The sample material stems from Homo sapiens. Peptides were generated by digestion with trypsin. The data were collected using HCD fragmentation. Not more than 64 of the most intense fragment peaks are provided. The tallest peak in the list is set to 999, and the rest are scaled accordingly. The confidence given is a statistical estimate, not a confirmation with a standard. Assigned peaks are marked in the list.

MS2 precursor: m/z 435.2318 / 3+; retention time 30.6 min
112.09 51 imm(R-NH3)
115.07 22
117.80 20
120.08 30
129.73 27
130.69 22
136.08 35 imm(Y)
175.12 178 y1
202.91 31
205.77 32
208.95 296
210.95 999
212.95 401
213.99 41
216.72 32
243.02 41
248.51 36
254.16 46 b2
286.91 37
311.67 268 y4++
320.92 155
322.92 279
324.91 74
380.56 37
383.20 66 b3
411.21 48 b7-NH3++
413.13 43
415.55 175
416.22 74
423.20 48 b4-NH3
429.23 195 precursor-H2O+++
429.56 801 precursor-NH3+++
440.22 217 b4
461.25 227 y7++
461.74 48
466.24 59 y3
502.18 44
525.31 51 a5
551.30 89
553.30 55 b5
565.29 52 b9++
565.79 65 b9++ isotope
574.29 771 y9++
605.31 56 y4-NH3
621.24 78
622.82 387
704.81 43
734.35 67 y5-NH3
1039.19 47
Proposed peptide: RPEGIERQYR [confident]
PTMs: none | Chemical formula: C55H90N20O17 | Precursor error: -4.4 ppm | Intensity explained: 48% | Stretches of unproven order: Q8-Y9